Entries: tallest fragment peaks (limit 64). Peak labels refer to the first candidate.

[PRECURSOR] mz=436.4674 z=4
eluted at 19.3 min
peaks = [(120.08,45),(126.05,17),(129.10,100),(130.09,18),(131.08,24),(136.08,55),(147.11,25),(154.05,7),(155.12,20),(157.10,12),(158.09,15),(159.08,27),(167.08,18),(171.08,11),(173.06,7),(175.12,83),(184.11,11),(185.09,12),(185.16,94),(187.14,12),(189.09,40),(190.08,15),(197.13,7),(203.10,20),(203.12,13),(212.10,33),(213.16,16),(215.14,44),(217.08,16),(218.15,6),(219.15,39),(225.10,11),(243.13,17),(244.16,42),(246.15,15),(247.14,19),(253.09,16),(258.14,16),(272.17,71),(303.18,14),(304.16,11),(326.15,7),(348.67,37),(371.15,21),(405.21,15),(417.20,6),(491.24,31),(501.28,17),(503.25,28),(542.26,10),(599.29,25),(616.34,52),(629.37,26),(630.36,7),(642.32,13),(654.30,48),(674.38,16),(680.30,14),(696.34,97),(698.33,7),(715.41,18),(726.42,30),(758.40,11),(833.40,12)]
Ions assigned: y1 +R at 175.12; y3 +TE at 405.21; y4 +H at 542.26; y5 +G at 599.29; y6 +P at 696.34; y6(2+) at 348.67; y7 +H at 833.40; y7(2+) at 417.20; b2 +VL at 213.16; y1-NH3 at 158.09; a2 at 185.16; internal SGI at 258.14; internal PNN at 326.15
Proposed sequence: VLPNNSGIDHPGHTER
Confidence in the match: very high
Modified residues: none | Mass error: -5.2 ppm | Intensity explained: 26% | Bond coverage: 7 of 15 | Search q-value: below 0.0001 | Organism: Mus musculus | Precursor neutral mass: 1741.840 Da

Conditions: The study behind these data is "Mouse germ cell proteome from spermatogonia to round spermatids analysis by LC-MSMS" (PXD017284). Sample species: Mus musculus. Recorded for this sample: material: male germ cells; fraction: fraction 1. Protease for the digest: trypsin. Fragmentation by HCD; spectra measured on Q Exactive HF.